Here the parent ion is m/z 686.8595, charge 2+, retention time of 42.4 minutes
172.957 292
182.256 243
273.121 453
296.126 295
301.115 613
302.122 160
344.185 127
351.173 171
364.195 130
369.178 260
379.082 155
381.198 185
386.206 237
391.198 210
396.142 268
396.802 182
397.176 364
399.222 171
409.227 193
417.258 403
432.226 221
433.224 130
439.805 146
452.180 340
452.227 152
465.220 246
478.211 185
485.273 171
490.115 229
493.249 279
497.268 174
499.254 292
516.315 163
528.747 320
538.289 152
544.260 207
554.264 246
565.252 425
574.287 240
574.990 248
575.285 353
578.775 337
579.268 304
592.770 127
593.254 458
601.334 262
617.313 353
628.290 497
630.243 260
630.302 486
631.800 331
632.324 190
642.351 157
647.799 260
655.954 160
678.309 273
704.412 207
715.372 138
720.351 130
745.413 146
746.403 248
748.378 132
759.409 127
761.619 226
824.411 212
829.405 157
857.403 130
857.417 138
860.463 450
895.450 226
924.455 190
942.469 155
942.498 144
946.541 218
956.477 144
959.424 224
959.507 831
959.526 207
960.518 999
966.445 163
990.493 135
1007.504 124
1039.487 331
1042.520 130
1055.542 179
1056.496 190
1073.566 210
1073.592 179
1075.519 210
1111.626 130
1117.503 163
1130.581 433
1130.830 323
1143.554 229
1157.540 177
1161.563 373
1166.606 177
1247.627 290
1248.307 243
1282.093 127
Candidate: [Carbamidomethyl]-DQIVDLTVGNNK (prob. 55%) or something unlisted (prob. 45%)
Labelled peaks: 273.121 [a2]; 301.115 [b2]; 386.206 [a3]; 397.176 [b3-17]; 432.226 [y4]; 628.290 [b5]; 632.324 [y6]; 745.413 [y7]; 824.411 [b7-18]; 860.463 [y8]; 924.455 [b8-17]; 942.498 [y9-17]; 959.507 [y9]; 960.518 [y9 M+1]

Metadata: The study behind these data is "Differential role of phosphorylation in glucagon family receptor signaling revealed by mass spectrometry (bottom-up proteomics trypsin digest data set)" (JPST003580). The origin of the sample is Homo sapiens. The sample: strain: FreeStyle 293-F; material: cells; treatment: glucagon (1-29); dose: 1 µM; time: 10 min. The proteins underwent trypsin digestion.